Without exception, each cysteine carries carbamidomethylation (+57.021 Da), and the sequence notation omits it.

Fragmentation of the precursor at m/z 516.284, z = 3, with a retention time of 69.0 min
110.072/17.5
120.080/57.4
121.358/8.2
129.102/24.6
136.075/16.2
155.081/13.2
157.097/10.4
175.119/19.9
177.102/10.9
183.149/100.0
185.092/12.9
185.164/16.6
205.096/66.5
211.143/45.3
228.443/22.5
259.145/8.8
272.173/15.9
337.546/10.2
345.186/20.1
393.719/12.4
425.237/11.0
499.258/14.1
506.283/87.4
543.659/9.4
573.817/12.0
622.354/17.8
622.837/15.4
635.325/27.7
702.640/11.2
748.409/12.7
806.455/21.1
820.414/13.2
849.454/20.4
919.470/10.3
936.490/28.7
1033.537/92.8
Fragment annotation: 175.12 -> y1, 272.17 -> y2, 506.28 -> y4, 635.33 -> y5, 748.41 -> y6, 849.45 -> y7, 425.24 -> y7++, 936.49 -> y8, 1033.54 -> y9, 573.82 -> y10++, 205.10 -> b2, 919.47 -> y8-NH3, 177.10 -> a2, 129.10 -> internal-GV-CO, 157.10 -> internal-GV, 183.15 -> internal-PL-CO, 185.09 -> internal-PS, 211.14 -> internal-PL, 110.07 -> H immonium, 120.08 -> F immonium
Top candidate: FGVPLPSTLEPHPR
Probability correct: 0.99
Modified residues: none
Molecular formula: C72H111N19O19
Theoretical neutral mass: 1545.8304 Da
Bond coverage: 10 of 13
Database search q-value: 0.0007
Measured neutral mass: 1545.830 Da
Residues whose order the peaks leave open: F1-G2, V3-P4, P11-H12

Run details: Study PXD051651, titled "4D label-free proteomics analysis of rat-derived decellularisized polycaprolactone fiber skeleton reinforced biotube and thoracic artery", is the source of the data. The origin of the sample is Rattus norvegicus. The study profiles the proteins in two decellularized rat-derived scaffolds to judge their capacity to induce vascular regeneration as vascular grafts. It compares a decellularized polycaprolactone fiber skeleton reinforced biotube with decellularized thoracic artery using label-free proteomics. Sample details: material: decellularized polycaprolactone fiber reinforced biotube. The digesting enzyme was trypsin. Run on Orbitrap Fusion, fragmented with HCD.